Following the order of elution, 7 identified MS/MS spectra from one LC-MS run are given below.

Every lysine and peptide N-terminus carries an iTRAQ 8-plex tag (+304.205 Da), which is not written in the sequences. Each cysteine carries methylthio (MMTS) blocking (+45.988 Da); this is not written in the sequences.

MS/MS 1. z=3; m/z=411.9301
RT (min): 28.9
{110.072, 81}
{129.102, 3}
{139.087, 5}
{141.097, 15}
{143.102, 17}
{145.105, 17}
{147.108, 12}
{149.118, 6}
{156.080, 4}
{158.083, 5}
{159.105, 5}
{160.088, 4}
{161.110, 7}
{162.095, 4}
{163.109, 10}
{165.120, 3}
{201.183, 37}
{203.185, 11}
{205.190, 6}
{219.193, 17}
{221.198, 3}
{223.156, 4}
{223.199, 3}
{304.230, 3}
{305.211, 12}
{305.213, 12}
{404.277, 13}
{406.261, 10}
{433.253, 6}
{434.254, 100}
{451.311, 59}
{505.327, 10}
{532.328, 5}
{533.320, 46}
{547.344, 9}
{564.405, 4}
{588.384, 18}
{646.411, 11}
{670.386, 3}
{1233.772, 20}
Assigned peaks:
cleaved tag: 305.21
precursor-17(3+): 406.26
y1: 451.31
y2: 564.41
b5: 670.39
precursor: 1233.77
Proposed sequence: GPGPGIK (0.85)
Cleavages seen: 2 of 6 | Stretches of unproven order: G1-G5

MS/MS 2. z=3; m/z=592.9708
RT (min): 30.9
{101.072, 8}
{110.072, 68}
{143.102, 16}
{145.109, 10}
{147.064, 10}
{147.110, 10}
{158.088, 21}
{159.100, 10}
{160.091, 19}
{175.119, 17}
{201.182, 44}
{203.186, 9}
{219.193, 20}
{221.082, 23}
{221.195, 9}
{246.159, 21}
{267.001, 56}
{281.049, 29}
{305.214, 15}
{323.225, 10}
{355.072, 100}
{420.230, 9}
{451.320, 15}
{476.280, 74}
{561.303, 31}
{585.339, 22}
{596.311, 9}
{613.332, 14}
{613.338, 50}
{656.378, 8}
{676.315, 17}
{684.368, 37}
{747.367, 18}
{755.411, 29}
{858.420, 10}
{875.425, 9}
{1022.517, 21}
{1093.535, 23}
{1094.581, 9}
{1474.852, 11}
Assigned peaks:
Imm-Q: 101.07
Imm-H: 110.07
y1: 175.12
y2: 246.16
cleaved tag: 305.21
b2: 476.28
y5: 561.30
a3: 585.34
b3-17: 596.31
b3: 613.34
a4: 656.38
b4: 684.37
y7: 747.37
b5: 755.41
y8: 875.43
y10: 1093.54
Proposed sequence: GNHAAFQADVSEAR (0.99)
Cleavages seen: 9 of 13 | Stretches of unproven order: G1-N2, A8-D9, V10-E12

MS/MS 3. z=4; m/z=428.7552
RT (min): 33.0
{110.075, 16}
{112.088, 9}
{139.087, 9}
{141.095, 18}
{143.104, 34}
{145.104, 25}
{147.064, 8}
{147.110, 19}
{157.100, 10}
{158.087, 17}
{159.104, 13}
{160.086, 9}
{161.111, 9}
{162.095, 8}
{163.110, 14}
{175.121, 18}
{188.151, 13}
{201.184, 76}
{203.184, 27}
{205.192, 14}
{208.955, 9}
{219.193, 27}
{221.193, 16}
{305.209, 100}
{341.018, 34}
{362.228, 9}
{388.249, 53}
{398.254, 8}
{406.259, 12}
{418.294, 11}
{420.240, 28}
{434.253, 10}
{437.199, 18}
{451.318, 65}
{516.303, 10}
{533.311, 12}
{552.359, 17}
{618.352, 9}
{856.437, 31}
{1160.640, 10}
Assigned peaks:
Imm-R-17: 112.09
b1: 406.26
y1: 451.32
b7(2+): 516.30
y6(2+): 533.31
y2: 552.36
y8(2+): 618.35
b8: 1160.64
Proposed sequence: TAGLRPMETK (0.99)
Cleavages seen: 6 of 9 | Stretches of unproven order: G3-L4, R5-M7

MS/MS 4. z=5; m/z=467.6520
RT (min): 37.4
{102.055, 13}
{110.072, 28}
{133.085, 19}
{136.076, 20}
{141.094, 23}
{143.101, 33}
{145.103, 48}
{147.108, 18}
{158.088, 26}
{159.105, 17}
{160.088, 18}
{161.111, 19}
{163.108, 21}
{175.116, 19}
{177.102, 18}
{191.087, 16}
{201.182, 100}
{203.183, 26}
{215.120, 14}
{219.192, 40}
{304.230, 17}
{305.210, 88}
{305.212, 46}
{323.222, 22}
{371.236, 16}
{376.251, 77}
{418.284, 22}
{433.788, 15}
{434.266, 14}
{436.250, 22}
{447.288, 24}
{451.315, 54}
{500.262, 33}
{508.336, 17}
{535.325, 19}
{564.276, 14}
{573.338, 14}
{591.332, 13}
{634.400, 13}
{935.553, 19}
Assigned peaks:
Imm-E: 102.06
cleaved tag: 305.21
b1: 376.25
b2: 447.29
y1: 451.32
b4-18: 573.34
b4: 591.33
Proposed sequence: AASGFNAM(ox)EDAQTLRK (0.90)
Cleavages seen: 4 of 15 | Stretches of unproven order: S3-G4, F5-R15

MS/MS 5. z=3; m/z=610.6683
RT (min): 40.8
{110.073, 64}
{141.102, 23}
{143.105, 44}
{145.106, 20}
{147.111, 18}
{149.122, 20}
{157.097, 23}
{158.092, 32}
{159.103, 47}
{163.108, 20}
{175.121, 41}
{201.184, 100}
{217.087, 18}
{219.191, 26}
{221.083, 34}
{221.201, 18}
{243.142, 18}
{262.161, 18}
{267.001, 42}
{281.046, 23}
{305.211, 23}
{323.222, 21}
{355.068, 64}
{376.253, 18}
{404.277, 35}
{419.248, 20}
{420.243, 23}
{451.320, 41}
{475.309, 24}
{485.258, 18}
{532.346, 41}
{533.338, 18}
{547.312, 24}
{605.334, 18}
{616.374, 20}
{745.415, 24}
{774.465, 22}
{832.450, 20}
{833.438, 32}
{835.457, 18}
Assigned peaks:
Imm-H: 110.07
y1-17: 158.09
y1: 175.12
y4-18(2+): 243.14
cleaved tag: 305.21
b1: 404.28
b2: 475.31
y8(2+): 485.26
b3: 532.35
y5: 616.37
y6: 745.42
b5: 774.47
y7: 832.45
Proposed sequence: VAGIESHSELQISR (0.90)
Cleavages seen: 9 of 13 | Stretches of unproven order: I4-E5, L10-S13

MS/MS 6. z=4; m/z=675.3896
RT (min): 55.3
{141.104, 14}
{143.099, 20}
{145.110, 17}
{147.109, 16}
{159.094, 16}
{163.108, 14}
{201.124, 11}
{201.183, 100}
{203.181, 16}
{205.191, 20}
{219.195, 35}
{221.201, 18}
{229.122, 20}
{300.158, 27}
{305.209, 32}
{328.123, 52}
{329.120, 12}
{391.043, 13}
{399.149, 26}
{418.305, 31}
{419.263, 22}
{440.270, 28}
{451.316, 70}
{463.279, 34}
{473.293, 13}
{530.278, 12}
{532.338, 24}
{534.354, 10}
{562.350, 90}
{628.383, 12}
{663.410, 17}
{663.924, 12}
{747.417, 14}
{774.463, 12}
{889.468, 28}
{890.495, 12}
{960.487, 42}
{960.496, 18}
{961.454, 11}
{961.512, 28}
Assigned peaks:
cleaved tag: 305.21
internal-PDDA: 399.15
y6(3+): 419.26
y1: 451.32
b2: 463.28
a3: 534.35
b3: 562.35
y6(2+): 628.38
y7(2+): 663.92
b6: 889.47
b7: 960.50
Proposed sequence: GTVPDDAVEALADSLGKK (0.90)
Cleavages seen: 7 of 17 | Stretches of unproven order: G1-T2, P4-D6, V8-L11, D13-K17

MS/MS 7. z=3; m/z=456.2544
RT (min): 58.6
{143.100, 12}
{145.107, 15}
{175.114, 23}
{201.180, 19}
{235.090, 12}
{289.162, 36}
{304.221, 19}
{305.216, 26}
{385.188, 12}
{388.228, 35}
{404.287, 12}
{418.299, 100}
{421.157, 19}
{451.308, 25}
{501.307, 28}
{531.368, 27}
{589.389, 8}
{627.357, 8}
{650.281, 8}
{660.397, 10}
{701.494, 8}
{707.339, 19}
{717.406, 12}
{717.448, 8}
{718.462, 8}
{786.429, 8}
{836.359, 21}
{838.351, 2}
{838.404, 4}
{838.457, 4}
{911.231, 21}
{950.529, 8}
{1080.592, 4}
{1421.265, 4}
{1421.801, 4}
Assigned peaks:
y3: 289.16
cleaved tag: 305.22
y4: 388.23
b1: 418.30
y5: 501.31
y7: 707.34
b4: 717.45
y8: 836.36
Proposed sequence: LLEGCLVGGR (0.99)
Cleavages seen: 7 of 9 | Stretches of unproven order: G8-R10

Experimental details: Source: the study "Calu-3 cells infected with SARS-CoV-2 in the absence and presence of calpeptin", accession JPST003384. Sample: Homo sapiens. Conditions of this sample: strain: Calu-3; material: cells. The protein sample was treated with trypsin for digestion. The measurements were made on TripleTOF 5600.